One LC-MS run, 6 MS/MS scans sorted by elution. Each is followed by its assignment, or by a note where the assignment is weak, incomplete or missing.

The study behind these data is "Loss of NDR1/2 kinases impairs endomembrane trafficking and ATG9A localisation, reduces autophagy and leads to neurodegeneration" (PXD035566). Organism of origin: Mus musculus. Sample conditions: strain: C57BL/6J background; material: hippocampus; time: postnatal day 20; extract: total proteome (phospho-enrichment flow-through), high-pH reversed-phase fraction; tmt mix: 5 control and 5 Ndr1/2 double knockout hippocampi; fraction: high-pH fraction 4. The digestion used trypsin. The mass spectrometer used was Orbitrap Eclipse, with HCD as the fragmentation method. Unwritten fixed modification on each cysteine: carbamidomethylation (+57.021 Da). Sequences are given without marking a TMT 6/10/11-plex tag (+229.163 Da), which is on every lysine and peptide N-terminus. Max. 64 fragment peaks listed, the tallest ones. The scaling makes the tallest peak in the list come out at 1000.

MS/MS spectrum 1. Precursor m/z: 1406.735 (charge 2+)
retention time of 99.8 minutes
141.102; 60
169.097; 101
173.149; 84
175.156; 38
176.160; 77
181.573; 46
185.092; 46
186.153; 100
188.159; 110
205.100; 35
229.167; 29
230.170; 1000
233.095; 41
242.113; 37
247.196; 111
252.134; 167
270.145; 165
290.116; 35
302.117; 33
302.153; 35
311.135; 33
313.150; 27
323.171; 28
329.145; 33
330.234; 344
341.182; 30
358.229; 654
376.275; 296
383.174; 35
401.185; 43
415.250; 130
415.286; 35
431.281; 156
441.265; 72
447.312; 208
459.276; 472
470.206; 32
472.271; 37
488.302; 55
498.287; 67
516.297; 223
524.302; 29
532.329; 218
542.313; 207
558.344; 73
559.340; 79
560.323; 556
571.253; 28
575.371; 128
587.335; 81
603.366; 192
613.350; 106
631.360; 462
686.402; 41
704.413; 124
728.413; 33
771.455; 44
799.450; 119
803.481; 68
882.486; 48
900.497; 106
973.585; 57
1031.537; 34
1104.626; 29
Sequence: QTTAPATMSTAASGTTMGLVEQAK via the M+1 peak
ID confidence: 99%
Peaks accounted for: 141.102 is int(AP-CO), 169.097 is int(AP), 205.100 is int(TM-CO), 230.170 is whole tag, 233.095 is int(TM), 252.134 is int(TAP-H2O), 270.145 is int(TAP), 290.116 is int(TMG), 302.153 is int(MGL), 311.135 is int(EQA-H2O), 329.145 is int(EQA), 330.234 is a1, 341.182 is int(TAPA), 358.229 is b1, 376.275 is y1, 401.185 is int(PATM), 431.281 is a2, 441.265 is b2-H2O, 447.312 is y2, 459.276 is b2, 532.329 is a3, 542.313 is b3-H2O, 558.344 is y3-NH3, 560.323 is b3, 575.371 is y3, 603.366 is a4, 613.350 is b4-H2O, 631.360 is b4, 686.402 is y4-H2O, 704.413 is y4, 728.413 is b5, 771.455 is a6, 799.450 is b6, 803.481 is y5, 882.486 is b7-H2O, 900.497 is b7, 973.585 is y7, 1031.537 is b8, 1104.626 is y8

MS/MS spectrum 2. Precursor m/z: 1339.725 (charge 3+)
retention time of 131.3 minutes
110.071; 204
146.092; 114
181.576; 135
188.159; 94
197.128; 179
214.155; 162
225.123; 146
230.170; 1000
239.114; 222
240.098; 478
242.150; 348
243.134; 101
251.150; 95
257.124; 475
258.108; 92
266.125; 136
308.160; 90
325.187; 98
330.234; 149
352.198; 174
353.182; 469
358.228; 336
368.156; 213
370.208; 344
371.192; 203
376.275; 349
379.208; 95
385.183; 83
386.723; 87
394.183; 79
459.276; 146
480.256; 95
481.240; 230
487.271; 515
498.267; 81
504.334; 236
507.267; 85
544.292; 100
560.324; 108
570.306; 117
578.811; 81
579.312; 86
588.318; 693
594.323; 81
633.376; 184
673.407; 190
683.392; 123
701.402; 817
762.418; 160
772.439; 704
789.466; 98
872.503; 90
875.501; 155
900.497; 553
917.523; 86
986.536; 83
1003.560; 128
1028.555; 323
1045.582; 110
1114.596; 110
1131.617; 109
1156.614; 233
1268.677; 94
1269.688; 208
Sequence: QETLAQQQLQLEQIQQLQQQLHQQLEEQK via the M+2 peak
ID confidence: 95%
Peaks accounted for: 110.071 is imm(H), 214.155 is int(QL-CO), 225.123 is int(LE-H2O), 230.170 is whole tag, 240.098 is int(EQ-H2O), 242.150 is int(QL), 243.134 is int(LE), 251.150 is int(LH), 257.124 is int(QQ), 258.108 is int(EQ), 266.125 is int(HQ), 330.234 is a1, 353.182 is int(QLE-H2O), 358.228 is b1, 370.208 is int(QQL), 371.192 is int(QLE), 376.275 is y1, 379.208 is int(QLH), 385.183 is int(QQQ), 394.183 is int(HQQ), 459.276 is a2, 487.271 is b2, 498.267 is int(QQQL), 504.334 is y2, 507.267 is int(QQLH), 560.324 is a3, 570.306 is b3-H2O, 588.318 is b3, 633.376 is y3, 673.407 is a4, 683.392 is b4-H2O, 701.402 is b4, 762.418 is y4, 772.439 is b5, 872.503 is a6, 875.501 is y5, 900.497 is b6, 986.536 is y6-NH3, 1003.560 is y6, 1028.555 is b7, 1114.596 is y7-NH3, 1131.617 is y7, 1156.614 is b8, 1268.677 is y8, 1269.688 is b9

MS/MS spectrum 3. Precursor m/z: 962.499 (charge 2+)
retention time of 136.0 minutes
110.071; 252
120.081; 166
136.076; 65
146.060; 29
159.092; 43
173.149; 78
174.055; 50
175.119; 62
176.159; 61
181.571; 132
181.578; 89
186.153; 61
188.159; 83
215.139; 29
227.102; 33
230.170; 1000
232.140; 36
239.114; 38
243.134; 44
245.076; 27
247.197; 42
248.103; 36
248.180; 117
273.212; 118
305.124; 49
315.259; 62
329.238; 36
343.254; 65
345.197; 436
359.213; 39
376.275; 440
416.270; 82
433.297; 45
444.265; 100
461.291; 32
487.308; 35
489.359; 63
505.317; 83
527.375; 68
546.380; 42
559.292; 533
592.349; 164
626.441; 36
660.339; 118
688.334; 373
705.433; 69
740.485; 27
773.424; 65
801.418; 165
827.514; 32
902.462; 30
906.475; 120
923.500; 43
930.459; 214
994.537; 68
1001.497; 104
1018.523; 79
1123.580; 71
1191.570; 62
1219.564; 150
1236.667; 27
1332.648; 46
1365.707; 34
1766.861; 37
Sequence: DVDEIEAW[Dioxidation]ISEK
ID confidence: 90%
Peaks accounted for: 159.092 is imm(W), 215.139 is int(EI-CO), 230.170 is whole tag, 243.134 is int(EI), 245.076 is int(DE), 345.197 is b1, 376.275 is y1, 416.270 is a2, 444.265 is b2, 487.308 is y2-H2O, 505.317 is y2, 559.292 is b3, 592.349 is y3, 660.339 is a4, 688.334 is b4, 705.433 is y4, 773.424 is a5, 801.418 is b5, 902.462 is a6, 906.475 is y5-NH3, 923.500 is y5, 930.459 is b6, 994.537 is y6, 1001.497 is b7, 1123.580 is y7, 1191.570 is a8, 1219.564 is b8, 1236.667 is y8, 1332.648 is b9, 1365.707 is y9

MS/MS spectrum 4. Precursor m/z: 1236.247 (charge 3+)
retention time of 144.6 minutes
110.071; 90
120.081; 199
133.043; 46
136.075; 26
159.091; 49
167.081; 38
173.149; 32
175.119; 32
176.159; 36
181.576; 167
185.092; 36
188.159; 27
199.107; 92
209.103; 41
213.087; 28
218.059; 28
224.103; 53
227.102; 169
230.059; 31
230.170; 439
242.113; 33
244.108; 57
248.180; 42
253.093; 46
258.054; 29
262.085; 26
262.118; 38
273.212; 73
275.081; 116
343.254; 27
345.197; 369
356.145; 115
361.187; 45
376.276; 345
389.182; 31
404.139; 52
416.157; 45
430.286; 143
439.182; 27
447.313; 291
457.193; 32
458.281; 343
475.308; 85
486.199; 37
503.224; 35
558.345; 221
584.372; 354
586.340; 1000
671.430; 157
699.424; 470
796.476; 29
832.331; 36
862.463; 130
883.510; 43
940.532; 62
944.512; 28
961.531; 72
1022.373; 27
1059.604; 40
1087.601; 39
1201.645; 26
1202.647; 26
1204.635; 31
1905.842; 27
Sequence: DLQLPSGFNCNFDFPEETCGWVYDHAK via the M+2 peak
ID confidence: 98%
Peaks accounted for: 110.071 is imm(H), 120.081 is imm(F), 133.043 is imm(C(cam)), 136.075 is imm(Y), 159.091 is imm(W), 167.081 is int(PS-H2O), 185.092 is int(PS), 199.107 is int(PE-CO), 209.103 is int(HA), 218.059 is int(CG), 224.103 is int(PSG-H2O), 227.102 is int(PE), 230.170 is whole tag, 242.113 is int(PSG), 244.108 is int(GW), 253.093 is int(DH), 262.085 is int(TC), 262.118 is int(FN), 275.081 is int(NC), 345.197 is b1, 356.145 is int(PEE), 376.276 is y1, 389.182 is int(PSGF), 404.139 is int(CGW), 416.157 is int(YDH), 430.286 is a2, 447.313 is y2, 457.193 is int(PEET), 458.281 is b2, 503.224 is int(PSGFN), 558.345 is a3, 584.372 is y3, 586.340 is b3, 671.430 is a4, 699.424 is b4, 796.476 is b5, 862.463 is y5, 883.510 is b6, 940.532 is b7, 944.512 is y6-NH3, 961.531 is y6, 1059.604 is a8, 1087.601 is b8, 1201.645 is b9, 1202.647 is b9 isotope, 1204.635 is y8

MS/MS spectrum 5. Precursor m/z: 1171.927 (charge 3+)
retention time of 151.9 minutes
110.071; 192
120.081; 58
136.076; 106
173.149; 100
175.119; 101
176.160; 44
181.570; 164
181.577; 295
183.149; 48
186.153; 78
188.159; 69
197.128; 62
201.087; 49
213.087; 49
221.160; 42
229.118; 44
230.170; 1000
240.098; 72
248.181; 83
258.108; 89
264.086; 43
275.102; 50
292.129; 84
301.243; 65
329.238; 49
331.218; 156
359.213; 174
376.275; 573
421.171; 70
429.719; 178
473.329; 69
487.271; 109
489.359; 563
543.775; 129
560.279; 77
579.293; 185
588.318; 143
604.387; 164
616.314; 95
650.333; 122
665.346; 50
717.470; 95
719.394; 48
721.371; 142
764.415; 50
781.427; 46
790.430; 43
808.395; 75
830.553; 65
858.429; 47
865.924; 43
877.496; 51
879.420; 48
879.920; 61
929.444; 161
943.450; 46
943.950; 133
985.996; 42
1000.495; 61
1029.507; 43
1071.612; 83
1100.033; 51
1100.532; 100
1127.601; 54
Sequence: EQEM[Oxidation]TEVRDAMQQQLAEYQELLDIK via the M+1 peak
ID confidence: 60%
Competing matches: EQEMTEVRDAM[Oxidation]QQQLAEYQELLDIK via the M+1 peak [30%]
Too few site-determining ions to place the modification firmly.
Peaks accounted for (first sequence): 136.076 is imm(Y), 230.170 is whole tag, 331.218 is a1, 359.213 is b1, 376.275 is y1, 421.171 is int(EYQ), 487.271 is b2, 489.359 is y2, 588.318 is a3, 604.387 is y3, 616.314 is b3, 717.470 is y4, 830.553 is y5, 929.444 is b6-CH4SO

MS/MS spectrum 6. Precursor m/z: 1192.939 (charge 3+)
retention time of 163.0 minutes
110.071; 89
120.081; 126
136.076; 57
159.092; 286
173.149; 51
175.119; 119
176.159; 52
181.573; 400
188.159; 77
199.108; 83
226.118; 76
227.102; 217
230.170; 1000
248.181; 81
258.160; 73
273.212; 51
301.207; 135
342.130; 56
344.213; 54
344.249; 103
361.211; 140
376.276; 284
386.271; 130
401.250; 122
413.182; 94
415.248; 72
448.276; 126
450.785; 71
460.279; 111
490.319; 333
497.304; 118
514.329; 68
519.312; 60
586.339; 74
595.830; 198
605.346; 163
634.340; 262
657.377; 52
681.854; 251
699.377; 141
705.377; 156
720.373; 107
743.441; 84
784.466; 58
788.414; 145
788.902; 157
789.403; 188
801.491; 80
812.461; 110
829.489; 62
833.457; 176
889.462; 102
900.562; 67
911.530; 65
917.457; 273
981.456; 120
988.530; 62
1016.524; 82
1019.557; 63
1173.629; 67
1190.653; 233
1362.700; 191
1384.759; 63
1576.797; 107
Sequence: RQW[Oxidation]IVFDGDVDPEWVENLNSVLDDNK
ID confidence: 40%
Peaks accounted for: 120.081 is imm(F), 159.092 is imm(W), 230.170 is whole tag, 342.130 is int(DPE), 376.276 is y1, 386.271 is b1, 413.182 is int(PEW), 415.248 is b4++, 490.319 is y2, 497.304 is b2-NH3, 514.329 is b2, 595.830 is b7++, 605.346 is y3, 681.854 is b9++, 699.377 is b3-NH3, 720.373 is y4, 788.902 is b11++, 789.403 is b11++ isotope, 801.491 is a4, 812.461 is b4-NH3, 829.489 is b4, 833.457 is y5, 911.530 is b5-NH3, 1019.557 is y7, 1173.629 is b7-NH3, 1190.653 is b7, 1362.700 is b9, 1576.797 is b11